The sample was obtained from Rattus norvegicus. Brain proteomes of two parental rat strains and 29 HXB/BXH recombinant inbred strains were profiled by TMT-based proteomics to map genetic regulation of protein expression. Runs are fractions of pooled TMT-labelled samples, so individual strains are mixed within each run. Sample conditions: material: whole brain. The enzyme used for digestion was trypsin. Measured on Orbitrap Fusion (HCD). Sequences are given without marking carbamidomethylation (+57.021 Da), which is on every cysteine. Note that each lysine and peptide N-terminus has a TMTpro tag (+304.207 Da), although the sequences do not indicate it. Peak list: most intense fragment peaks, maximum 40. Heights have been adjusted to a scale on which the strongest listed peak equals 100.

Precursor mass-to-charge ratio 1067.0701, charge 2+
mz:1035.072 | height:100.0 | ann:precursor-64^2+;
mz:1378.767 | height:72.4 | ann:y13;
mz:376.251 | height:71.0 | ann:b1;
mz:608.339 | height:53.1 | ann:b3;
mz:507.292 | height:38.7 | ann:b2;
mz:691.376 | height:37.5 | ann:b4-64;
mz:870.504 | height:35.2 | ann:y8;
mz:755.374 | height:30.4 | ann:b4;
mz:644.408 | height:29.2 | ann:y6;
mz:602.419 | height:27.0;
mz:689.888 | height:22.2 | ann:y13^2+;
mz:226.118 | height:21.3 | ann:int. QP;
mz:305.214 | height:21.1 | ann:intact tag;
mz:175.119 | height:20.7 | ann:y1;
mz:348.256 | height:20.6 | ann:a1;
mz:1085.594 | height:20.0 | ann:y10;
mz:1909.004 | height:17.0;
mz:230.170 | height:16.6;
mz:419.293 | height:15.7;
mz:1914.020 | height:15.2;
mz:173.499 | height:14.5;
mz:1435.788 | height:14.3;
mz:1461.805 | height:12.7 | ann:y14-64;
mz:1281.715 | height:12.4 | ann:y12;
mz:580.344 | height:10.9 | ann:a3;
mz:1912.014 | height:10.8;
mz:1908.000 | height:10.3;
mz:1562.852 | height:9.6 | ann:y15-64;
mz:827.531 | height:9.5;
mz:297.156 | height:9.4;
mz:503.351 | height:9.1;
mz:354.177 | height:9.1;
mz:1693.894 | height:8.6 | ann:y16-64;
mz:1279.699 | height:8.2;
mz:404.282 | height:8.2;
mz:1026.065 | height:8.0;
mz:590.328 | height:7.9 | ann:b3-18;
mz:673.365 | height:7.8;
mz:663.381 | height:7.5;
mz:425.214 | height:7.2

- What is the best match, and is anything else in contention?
  AMTM[+15.9949]PPVSQPEGSIVLR
Estimated confidence: 0.99